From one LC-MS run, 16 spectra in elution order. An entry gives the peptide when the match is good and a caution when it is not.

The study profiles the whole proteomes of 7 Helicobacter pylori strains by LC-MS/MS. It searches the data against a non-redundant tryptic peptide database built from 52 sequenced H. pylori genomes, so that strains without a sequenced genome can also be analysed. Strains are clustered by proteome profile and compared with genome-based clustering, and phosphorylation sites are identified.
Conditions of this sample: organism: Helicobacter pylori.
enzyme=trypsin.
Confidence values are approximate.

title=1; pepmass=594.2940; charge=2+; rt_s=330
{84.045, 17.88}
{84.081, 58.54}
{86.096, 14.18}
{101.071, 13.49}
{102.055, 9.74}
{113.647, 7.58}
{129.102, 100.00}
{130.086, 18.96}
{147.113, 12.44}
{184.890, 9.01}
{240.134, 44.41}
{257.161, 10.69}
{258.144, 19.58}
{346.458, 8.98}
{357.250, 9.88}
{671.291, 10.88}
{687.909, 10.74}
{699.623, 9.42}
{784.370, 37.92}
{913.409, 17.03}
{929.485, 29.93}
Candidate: TGH(+57.02)FGNLEQK
How sure: 30%
Runners-up: (+57.02)-TGHFGNLEQK (confidence 5%); another sequence or form (confidence 65%)
Neutral mass: 1186.573 Da
Peak labels under the best match:
E-H2O immonium: 84.045
K-NH3 immonium: 84.081
L/I immonium: 86.096
Q immonium: 101.071
E immonium: 102.055
y(1)-H2O: 129.102
y(1)-NH3: 130.086
y(1): 147.113
y(2)-H2O: 257.161
y(2)-NH3: 258.144
b(6): 671.291
b(7): 784.370
b(8): 913.409

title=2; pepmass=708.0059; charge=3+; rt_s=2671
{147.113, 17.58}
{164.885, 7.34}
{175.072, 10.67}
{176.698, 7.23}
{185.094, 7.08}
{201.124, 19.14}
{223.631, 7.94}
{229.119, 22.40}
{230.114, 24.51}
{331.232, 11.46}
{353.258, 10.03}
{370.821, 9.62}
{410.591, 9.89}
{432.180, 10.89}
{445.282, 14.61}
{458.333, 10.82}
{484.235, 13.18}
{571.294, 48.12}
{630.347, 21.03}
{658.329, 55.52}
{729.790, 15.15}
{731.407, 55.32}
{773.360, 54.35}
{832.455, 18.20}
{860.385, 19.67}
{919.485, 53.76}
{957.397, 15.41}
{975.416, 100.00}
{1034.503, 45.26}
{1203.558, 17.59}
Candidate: RTQNASN(+0.98)SDLDSTTNANALK
How sure: 98%
Share of listed intensity explained: 82%; Cleavages seen: 13 of 19; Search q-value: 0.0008; Neutral mass: 2120.996 Da
Peak labels:
y(1): 147.113
b(3)-NH3++: 185.094
int DL-CO: 201.124
int DL: 229.119
int TQ: 230.114
y(3): 331.232
y(4): 445.282
b(5): 571.294
y(6): 630.347
b(6): 658.329
y(7): 731.407
b(7): 773.360
y(8): 832.455
b(8): 860.385
y(9): 919.485
b(9)-H2O: 957.397
b(9): 975.416
y(10): 1034.503

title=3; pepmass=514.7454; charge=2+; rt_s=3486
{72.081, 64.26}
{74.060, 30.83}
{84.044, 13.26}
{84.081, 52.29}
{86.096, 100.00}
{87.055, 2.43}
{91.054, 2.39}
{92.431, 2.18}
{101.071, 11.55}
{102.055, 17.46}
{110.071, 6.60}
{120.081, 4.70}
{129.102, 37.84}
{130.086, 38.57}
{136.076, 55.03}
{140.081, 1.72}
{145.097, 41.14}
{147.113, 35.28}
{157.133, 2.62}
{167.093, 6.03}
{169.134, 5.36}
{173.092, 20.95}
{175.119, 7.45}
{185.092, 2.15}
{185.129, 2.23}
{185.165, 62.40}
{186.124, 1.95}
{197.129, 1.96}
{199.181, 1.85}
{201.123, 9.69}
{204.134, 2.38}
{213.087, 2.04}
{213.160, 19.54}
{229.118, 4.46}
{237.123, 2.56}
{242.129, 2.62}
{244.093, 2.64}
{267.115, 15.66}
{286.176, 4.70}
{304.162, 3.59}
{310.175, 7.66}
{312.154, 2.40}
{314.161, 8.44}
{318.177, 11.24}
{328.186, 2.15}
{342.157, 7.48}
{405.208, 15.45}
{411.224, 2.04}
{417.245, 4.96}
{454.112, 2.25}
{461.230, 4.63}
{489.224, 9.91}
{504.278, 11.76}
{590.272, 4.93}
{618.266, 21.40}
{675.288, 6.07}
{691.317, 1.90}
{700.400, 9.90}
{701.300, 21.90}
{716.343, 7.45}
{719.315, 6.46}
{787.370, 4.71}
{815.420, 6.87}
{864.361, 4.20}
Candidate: H(+57.02)FFETYK
How sure: 25%
Runners-up: (+57.02)-HFFETYK (confidence 25%); another sequence or form (confidence 50%)
Neutral mass: 1027.476 Da
Peak labels under the best match:
T immonium: 74.060
E-H2O immonium: 84.044
K-NH3 immonium: 84.081
E immonium: 102.055
H immonium: 110.071
F immonium: 120.081
y(1)-H2O: 129.102
y(1)-NH3: 130.086
Y immonium: 136.076
y(1): 147.113
a(1): 167.093
y(2): 310.175
a(2): 314.161
b(2): 342.157
y(3): 411.224
a(3): 461.230
b(3): 489.224
a(4): 590.272
b(4): 618.266
a(5): 691.317
b(5)-H2O: 701.300
b(5): 719.315
b(6)-H2O: 864.361

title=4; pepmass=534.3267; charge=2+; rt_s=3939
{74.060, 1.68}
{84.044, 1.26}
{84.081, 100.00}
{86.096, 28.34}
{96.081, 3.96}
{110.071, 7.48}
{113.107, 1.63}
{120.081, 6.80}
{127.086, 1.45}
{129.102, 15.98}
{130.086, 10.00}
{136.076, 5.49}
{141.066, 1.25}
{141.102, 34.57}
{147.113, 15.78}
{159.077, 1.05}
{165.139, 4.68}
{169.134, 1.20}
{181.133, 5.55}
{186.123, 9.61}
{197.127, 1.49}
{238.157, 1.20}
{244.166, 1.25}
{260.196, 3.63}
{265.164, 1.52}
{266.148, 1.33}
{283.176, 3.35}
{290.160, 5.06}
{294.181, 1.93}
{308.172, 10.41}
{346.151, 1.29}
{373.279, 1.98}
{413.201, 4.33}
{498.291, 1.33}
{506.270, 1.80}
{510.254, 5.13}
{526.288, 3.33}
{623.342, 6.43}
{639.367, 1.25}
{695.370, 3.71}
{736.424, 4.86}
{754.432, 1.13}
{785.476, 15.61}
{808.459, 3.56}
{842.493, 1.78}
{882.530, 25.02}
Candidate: (+57.02)-KPPVTDLIK
How sure: 65%
Runners-up: K(+57.02)PPVTDLIK (confidence 25%)
Neutral mass: 1066.639 Da
Peak labels under the best match:
T immonium: 74.060
K-NH3 immonium: 84.081
L/I immonium: 86.096
y(1)-H2O: 129.102
y(1)-NH3: 130.086
y(1): 147.113
b(1): 186.123
y(2): 260.196
b(2)-H2O: 265.164
b(2)-NH3: 266.148
b(2): 283.176
int PPV: 294.181
y(3): 373.279
int PVTD: 413.201
int PPVTD: 510.254
int PVTDL: 526.288
int PPVTDL: 623.342
int PVTDLI: 639.367
b(6): 695.370
y(7): 785.476
b(7): 808.459
y(8): 882.530

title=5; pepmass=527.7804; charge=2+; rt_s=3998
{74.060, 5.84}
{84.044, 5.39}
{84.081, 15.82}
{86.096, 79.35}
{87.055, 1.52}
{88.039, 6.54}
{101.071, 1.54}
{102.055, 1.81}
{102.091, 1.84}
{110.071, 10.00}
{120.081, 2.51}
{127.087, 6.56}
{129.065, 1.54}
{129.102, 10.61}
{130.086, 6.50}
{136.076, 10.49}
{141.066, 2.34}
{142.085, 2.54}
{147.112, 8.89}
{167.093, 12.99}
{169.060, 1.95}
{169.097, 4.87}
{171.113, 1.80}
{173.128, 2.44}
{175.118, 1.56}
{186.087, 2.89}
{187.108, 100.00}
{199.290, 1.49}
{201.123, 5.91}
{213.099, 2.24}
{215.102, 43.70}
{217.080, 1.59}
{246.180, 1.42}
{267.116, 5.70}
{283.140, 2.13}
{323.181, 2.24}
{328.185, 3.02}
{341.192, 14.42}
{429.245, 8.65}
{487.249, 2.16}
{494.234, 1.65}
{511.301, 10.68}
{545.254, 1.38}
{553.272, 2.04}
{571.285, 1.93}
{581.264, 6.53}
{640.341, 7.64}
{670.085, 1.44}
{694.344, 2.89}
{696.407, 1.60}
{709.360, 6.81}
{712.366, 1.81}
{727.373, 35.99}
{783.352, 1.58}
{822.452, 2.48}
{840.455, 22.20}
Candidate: DVLSEGLH(+57.02)K
How sure: 90%
Share of listed intensity explained: 79%; Cleavages seen: 6 of 8; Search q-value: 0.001; Neutral mass: 1053.546 Da
Peak labels:
E-H2O immonium: 84.044
K-NH3 immonium: 84.081
L/I immonium: 86.096
a(1): 88.039
E immonium: 102.055
H immonium: 110.071
y(1)-H2O: 129.102
y(1)-NH3: 130.086
y(1): 147.112
int GL: 171.113
int LS-CO: 173.128
a(2): 187.108
int LS: 201.123
b(2): 215.102
int SE: 217.080
y(2)-H2O: 323.181
b(3): 328.185
y(2): 341.192
int EGLH(+57.02): 494.234
y(4): 511.301
y(5): 640.341
y(6)-H2O: 709.360
y(6): 727.373
y(7)-H2O: 822.452
y(7): 840.455

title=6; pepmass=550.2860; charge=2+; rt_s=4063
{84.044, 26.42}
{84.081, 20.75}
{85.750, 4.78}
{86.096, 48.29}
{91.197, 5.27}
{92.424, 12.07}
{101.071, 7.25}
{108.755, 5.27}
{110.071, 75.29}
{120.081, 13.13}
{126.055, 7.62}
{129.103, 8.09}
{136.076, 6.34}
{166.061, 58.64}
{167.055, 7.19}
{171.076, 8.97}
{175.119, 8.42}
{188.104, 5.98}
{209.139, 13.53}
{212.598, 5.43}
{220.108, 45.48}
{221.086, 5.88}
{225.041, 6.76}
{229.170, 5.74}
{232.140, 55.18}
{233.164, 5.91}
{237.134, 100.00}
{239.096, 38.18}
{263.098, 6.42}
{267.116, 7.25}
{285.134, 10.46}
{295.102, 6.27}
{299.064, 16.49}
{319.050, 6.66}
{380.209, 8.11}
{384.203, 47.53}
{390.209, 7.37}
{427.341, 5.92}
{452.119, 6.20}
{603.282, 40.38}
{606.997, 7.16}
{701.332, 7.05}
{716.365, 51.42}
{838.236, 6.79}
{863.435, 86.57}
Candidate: VHFLGQAN(+0.98)GR
How sure: 98%
Share of listed intensity explained: 62%; Cleavages seen: 5 of 9; Neutral mass: 1098.557 Da
Peak labels:
Q-NH3 immonium: 84.044
L/I immonium: 86.096
Q immonium: 101.071
H immonium: 110.071
F immonium: 120.081
y(1): 175.119
a(2): 209.139
y(2): 232.140
b(2): 237.134
int HF: 285.134
b(3): 384.203
y(6): 603.282
y(7): 716.365
y(8): 863.435

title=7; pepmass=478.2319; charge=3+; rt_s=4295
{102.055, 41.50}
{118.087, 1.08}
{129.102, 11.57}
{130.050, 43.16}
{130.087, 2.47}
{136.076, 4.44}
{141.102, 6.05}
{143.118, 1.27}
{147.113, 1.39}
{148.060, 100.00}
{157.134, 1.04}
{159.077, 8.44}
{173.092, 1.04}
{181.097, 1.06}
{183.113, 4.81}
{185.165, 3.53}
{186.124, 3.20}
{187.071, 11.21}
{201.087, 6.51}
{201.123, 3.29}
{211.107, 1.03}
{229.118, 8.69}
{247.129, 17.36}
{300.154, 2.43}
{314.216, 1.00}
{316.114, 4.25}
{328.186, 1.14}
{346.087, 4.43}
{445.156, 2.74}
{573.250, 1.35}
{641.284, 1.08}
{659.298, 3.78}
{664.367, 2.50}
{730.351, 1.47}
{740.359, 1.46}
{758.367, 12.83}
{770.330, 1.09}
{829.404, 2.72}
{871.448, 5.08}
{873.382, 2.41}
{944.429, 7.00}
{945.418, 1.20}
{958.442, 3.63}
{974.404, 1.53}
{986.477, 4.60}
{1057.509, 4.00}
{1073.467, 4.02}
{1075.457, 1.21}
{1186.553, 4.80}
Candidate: (+57.02)-KKDDDVIDAEVE
How sure: 35%
Runners-up: KK(+57.02)DDDVIDAEVE (confidence 20%); K(+57.02)KDDDVIDAEVE (confidence 15%); another sequence or form (confidence 30%)
Neutral mass: 1431.674 Da
Peak labels under the best match:
E immonium: 102.055
y(1)-H2O: 130.050
y(1): 148.060
int DA-CO: 159.077
int AE-CO: 173.092
b(1): 186.124
int DA: 187.071
int AE: 201.087
y(2)-H2O: 229.118
y(2): 247.129
int IDA: 300.154
b(2): 314.216
int DAE: 316.114
int DVI: 328.186
int DDD: 346.087
int DDDV: 445.156
b(5)-H2O: 641.284
b(5): 659.298
b(6)-H2O: 740.359
b(6): 758.367
b(7): 871.448
b(8): 986.477
b(9): 1057.509
b(10): 1186.553

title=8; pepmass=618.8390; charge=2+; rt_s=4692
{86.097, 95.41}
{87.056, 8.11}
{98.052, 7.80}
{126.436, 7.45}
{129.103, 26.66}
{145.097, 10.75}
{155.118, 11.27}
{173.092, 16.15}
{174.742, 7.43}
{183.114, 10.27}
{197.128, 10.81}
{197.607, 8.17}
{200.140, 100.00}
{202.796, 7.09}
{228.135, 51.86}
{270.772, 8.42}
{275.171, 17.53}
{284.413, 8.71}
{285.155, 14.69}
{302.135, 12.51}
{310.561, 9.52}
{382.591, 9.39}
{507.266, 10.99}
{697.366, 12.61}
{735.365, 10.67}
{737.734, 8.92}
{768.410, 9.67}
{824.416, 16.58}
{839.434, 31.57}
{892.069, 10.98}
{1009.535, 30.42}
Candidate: NIGIAAH(+57.02)IDAGK
How sure: 60%
Runners-up: NIGIAAHID(+57.02)AGK (confidence 10%); another sequence or form (confidence 30%)
Neutral mass: 1235.663 Da
Peak labels under the best match:
L/I immonium: 86.097
a(1): 87.056
y(1)-H2O: 129.103
a(2): 200.140
b(2): 228.135
y(3): 275.171
b(3): 285.155
y(6): 697.366
y(7): 768.410
y(8): 839.434
y(10): 1009.535

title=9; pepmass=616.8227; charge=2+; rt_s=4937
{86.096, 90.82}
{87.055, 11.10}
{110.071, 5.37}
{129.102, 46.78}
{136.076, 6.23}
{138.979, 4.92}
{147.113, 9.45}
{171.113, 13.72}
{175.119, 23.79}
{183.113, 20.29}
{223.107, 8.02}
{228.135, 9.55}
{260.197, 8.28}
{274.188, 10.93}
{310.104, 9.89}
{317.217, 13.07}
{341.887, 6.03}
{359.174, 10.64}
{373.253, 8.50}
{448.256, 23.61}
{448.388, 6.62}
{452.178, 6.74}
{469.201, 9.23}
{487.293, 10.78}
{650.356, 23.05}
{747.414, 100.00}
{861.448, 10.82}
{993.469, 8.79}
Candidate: LGSNNPYNVVR
How sure: 99%
Share of listed intensity explained: 62%; Cleavages seen: 8 of 10; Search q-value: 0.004; Neutral mass: 1231.631 Da
Peak labels:
L/I immonium: 86.096
N immonium: 87.055
Y immonium: 136.076
b(2): 171.113
y(1): 175.119
y(2): 274.188
y(3): 373.253
b(5)-NH3: 469.201
y(4): 487.293
y(5): 650.356
y(6): 747.414
y(7): 861.448

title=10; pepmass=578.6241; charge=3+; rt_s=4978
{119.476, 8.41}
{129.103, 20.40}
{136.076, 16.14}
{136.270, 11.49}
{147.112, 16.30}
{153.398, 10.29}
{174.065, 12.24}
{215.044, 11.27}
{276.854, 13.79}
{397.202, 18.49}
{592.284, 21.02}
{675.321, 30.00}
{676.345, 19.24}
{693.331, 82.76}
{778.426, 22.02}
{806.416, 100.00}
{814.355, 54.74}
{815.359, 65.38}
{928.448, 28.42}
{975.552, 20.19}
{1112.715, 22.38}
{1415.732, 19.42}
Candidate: RSYQGTLISENSYSK with an M+1 precursor
How sure: 90%
Share of listed intensity explained: 68%; Cleavages seen: 6 of 14; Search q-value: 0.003; Neutral mass: 1732.850 Da (M+1 peak)
Peak labels:
y(1)-H2O: 129.103
Y immonium: 136.076
y(1): 147.112
y(3): 397.202
b(5): 592.284
b(6)-H2O: 675.321
b(6): 693.331
b(7): 806.416
y(7): 814.355
y(7) isotope: 815.359

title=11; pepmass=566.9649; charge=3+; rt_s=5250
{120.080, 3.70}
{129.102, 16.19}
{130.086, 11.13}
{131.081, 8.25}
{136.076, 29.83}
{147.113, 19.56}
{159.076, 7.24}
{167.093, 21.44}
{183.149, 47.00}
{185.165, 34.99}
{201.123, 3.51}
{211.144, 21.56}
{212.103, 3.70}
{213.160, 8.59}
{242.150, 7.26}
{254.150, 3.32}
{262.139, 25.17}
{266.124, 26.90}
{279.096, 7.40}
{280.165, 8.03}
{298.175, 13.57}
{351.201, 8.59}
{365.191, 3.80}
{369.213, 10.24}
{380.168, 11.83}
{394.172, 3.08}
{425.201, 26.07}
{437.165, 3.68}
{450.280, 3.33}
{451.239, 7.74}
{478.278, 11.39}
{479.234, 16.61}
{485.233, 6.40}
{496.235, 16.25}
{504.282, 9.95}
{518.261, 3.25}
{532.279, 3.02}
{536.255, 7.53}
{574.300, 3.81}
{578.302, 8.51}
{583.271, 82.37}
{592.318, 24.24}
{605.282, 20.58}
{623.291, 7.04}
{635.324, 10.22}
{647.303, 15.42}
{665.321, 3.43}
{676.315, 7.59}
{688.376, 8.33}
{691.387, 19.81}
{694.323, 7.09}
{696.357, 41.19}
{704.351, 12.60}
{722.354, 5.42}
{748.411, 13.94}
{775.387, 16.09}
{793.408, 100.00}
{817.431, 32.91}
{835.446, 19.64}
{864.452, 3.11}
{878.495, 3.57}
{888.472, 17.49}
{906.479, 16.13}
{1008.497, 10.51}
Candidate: IVAH(+57.02)NVGSAPLSAYDK
How sure: 55%
Runners-up: (+57.02)-IVAHNVGSAPLSAYDK (confidence 15%); another sequence or form (confidence 30%)
Neutral mass: 1697.873 Da
Peak labels under the best match:
y(1)-H2O: 129.102
y(1)-NH3: 130.086
int SA-CO: 131.081
Y immonium: 136.076
y(1): 147.113
int SA: 159.076
int PL-CO: 183.149
a(2): 185.165
int LS: 201.123
int PL: 211.144
b(2): 213.160
y(2): 262.139
int AH(+57.02): 266.124
int YD: 279.096
int PLS-H2O: 280.165
int PLS: 298.175
int VAH(+57.02): 365.191
int SAPL: 369.213
int AH(+57.02)N: 380.168
y(3): 425.201
int SAYD: 437.165
a(4): 450.280
b(4): 478.278
int VAH(+57.02)N: 479.234
y(4): 496.235
int PLSAY: 532.279
y(5): 583.271
b(5): 592.318
int PLSAYD: 647.303
b(6): 691.387
y(6): 696.357
b(7): 748.411
y(7): 793.408
b(8)-H2O: 817.431
b(8): 835.446
y(8): 864.452
b(9)-H2O: 888.472
b(9): 906.479
y(10): 1008.497

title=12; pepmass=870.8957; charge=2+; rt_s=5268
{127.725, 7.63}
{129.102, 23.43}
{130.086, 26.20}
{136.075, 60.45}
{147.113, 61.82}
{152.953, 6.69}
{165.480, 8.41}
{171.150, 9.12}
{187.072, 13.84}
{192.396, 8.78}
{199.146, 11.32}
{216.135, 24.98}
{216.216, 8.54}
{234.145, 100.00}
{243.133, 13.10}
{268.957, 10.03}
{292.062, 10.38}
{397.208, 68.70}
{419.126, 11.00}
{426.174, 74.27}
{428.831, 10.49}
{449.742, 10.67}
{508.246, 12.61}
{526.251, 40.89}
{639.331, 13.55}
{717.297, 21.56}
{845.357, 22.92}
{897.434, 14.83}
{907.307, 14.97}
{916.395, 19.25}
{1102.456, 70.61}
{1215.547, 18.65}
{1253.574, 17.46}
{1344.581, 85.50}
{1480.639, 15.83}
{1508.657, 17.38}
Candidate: RN(-17.03)GDYQQAGEIEYSK
How sure: 70%
Runners-up: another sequence or form (confidence 30%)
Neutral mass: 1739.777 Da
Peak labels:
y(1)-H2O: 129.102
y(1)-NH3: 130.086
Y immonium: 136.075
y(1): 147.113
int GE: 187.072
y(2)-H2O: 216.135
y(2): 234.145
int EI: 243.133
y(3): 397.208
b(4): 426.174
y(4)-H2O: 508.246
y(4): 526.251
y(5): 639.331
b(6): 717.297
b(7): 845.357
b(8): 916.395
b(10): 1102.456
b(11): 1215.547
b(12): 1344.581

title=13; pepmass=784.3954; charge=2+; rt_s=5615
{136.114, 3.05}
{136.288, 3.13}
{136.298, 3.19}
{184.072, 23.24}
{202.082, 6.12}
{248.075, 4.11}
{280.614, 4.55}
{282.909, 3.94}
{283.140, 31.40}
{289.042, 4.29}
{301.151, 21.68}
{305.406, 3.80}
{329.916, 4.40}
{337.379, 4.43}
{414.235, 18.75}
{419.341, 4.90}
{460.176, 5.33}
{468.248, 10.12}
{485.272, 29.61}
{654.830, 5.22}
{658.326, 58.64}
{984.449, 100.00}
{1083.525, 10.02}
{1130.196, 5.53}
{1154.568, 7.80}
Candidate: (+57.02)-GSVIAVPNDPSNQGR
How sure: 40%
Runners-up: another sequence or form (confidence 60%)
Neutral mass: 1566.776 Da
Peak labels:
b(2)-H2O: 184.072
b(2): 202.082
b(3)-H2O: 283.140
b(3): 301.151
b(4): 414.235
b(5): 485.272
y(6): 658.326
y(9): 984.449
y(10): 1083.525

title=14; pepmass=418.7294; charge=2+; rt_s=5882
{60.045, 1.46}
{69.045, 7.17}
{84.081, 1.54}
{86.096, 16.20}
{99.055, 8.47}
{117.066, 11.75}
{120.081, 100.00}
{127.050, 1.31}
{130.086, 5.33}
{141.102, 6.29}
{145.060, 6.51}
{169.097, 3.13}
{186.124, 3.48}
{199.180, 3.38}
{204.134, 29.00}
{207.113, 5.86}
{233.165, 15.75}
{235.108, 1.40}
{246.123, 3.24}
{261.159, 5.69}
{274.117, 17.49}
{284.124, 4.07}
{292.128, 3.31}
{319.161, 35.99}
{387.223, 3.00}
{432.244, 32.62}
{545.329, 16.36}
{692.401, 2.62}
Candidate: GSFLIDK(+57.02)
How sure: 60%
Runners-up: another sequence or form (confidence 40%)
Neutral mass: 835.444 Da
Peak labels:
S immonium: 60.045
L/I immonium: 86.096
a(2): 117.066
F immonium: 120.081
b(2)-H2O: 127.050
b(2): 145.060
y(1)-H2O: 186.124
y(1): 204.134
int SF-CO: 207.113
int FL-CO: 233.165
int SF: 235.108
int FL: 261.159
b(3)-H2O: 274.117
b(3): 292.128
y(2): 319.161
y(3): 432.244
y(4): 545.329
y(5): 692.401

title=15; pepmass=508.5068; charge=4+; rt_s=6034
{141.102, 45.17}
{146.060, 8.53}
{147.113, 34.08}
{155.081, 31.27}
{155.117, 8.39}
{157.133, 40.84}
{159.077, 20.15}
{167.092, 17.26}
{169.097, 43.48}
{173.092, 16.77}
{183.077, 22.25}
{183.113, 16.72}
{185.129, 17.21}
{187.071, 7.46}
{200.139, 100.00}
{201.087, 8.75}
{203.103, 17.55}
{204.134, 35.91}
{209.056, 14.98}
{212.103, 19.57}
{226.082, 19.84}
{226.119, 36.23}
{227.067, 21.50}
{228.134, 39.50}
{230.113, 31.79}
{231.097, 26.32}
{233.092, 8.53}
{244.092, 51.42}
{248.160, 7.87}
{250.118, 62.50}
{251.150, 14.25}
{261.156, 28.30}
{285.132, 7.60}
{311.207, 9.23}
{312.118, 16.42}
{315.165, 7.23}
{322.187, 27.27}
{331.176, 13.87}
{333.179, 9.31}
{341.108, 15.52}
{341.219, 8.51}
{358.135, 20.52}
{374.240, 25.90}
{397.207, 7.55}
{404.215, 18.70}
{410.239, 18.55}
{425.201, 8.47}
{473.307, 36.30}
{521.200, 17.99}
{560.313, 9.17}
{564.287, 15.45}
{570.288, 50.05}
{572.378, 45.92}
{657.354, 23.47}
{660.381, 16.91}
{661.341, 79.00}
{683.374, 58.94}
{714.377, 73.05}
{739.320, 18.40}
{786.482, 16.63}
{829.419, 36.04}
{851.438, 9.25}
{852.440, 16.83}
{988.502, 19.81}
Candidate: DQNYPGAIAIHHPNVAE(+57.02)K
How sure: 60%
Runners-up: DQNYPGAIAIHHPNVAEK(+57.02) (confidence 10%); another sequence or form (confidence 30%)
Neutral mass: 2029.998 Da
Peak labels under the best match:
y(1): 147.113
y(2)++: 167.092
b(2)-H2O: 226.082
int PGA: 226.119
b(2)-NH3: 227.067
b(2): 244.092
y(2)-H2O: 315.165
int AIH: 322.187
y(2): 333.179
b(3)-NH3: 341.108
b(3): 358.135
y(3): 404.215
int PGAIA: 410.239
b(4): 521.200
y(6): 714.377
y(7): 851.438
y(8): 988.502

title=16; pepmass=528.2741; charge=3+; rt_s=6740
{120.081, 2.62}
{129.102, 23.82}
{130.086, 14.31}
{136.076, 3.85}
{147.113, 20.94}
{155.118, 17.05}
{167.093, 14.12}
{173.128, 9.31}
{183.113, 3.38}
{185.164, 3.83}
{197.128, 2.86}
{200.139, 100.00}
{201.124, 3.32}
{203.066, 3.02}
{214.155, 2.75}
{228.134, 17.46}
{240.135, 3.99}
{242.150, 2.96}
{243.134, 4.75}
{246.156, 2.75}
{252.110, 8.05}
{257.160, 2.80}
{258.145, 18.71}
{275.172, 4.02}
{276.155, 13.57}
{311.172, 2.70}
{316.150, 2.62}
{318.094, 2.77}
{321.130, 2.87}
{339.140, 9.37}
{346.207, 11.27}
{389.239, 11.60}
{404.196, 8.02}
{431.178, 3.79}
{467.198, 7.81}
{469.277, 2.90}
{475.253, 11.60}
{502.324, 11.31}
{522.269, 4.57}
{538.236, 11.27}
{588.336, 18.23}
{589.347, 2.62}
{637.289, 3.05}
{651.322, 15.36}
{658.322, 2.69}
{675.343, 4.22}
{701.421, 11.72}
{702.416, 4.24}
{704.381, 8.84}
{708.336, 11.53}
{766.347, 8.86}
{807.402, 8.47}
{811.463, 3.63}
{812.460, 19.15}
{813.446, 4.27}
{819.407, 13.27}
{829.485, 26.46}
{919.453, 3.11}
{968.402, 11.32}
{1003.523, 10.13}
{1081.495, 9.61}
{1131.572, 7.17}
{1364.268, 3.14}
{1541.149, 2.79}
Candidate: ISGH(+57.02)QALDSDILEK
How sure: 45%
Runners-up: (+57.02)-ISGHQALDSDILEK (confidence 15%); another sequence or form (confidence 40%)
Neutral mass: 1581.800 Da
Peak labels under the best match:
y(1)-H2O: 129.102
y(1)-NH3: 130.086
y(1): 147.113
a(2): 173.128
b(2)-H2O: 183.113
b(2): 201.124
b(3)-H2O: 240.135
b(3): 258.145
y(2): 276.155
int LDS: 316.150
int DSD: 318.094
int SGH(+57.02)-H2O: 321.130
int SGH(+57.02): 339.140
y(3): 389.239
int LDSD: 431.178
int SGH(+57.02)Q: 467.198
y(4): 502.324
prec-H2O+++: 522.269
b(6): 651.322
y(6): 704.381
y(7): 819.407
y(9): 1003.523
b(10): 1081.495